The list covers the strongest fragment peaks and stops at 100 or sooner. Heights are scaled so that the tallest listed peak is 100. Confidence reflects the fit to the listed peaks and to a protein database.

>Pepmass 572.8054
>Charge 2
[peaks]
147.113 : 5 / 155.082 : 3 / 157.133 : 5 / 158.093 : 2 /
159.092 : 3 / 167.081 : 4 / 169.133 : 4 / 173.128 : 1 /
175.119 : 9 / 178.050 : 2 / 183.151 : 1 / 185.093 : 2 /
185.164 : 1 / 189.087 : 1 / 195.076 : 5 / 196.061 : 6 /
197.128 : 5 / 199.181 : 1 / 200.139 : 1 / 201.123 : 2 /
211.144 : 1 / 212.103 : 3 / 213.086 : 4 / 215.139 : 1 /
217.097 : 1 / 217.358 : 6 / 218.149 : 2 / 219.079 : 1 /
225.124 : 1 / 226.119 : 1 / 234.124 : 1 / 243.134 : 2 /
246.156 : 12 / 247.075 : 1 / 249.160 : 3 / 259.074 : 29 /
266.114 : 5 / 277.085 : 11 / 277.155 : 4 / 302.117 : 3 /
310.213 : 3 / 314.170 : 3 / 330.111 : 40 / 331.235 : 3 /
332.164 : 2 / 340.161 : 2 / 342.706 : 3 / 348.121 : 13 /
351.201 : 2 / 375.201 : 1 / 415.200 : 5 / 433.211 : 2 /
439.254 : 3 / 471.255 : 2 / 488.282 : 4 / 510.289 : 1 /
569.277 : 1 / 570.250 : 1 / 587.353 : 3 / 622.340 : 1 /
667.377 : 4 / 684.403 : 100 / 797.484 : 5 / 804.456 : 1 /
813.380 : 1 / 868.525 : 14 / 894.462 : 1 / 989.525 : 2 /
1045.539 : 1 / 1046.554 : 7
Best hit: EM[Oxidation]AIPVLEAR - confident
Molecular formula: C49H85N13O16S | Calculated monoisotopic mass: 1143.5958 Da | Error: +0.4 ppm | Intensity explained: 73% | Backbone bonds with an ion: 8 of 9 | Order taken from the database: E1-M2
Ion assignments:
m/z 158.09: y1-NH3
m/z 169.13: int(PV-CO)
m/z 175.12: y1
m/z 183.15: int(IP-CO)
m/z 197.13: int(PV)
m/z 211.14: int(IP)
m/z 213.09: b2-CH4SO
m/z 215.14: int(LE-CO)
m/z 219.08: int(M[Oxidation]A)
m/z 225.12: int(LE-H2O)
m/z 243.13: int(LE)
m/z 246.16: y2
m/z 259.07: b2-H2O
m/z 277.09: b2
m/z 310.21: int(IPV)
m/z 314.17: int(LEA)
m/z 330.11: b3-H2O
m/z 332.16: int(M[Oxidation]AI)
m/z 342.71: y6²⁺
m/z 348.12: b3
m/z 375.20: y3
m/z 439.25: int(PVLE)
m/z 471.26: y4-NH3
m/z 488.28: y4
m/z 510.29: int(PVLEA)
m/z 587.35: y5
m/z 667.38: y6-NH3
m/z 684.40: y6
m/z 797.48: y7
m/z 868.53: y8

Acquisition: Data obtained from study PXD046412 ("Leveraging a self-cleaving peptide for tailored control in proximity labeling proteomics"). Source species: Homo sapiens. Protein cleavage by trypsin. What were the spectra measured on? Q Exactive HF. Fragments with a clear isotope pattern were recalculated as singly charged ions.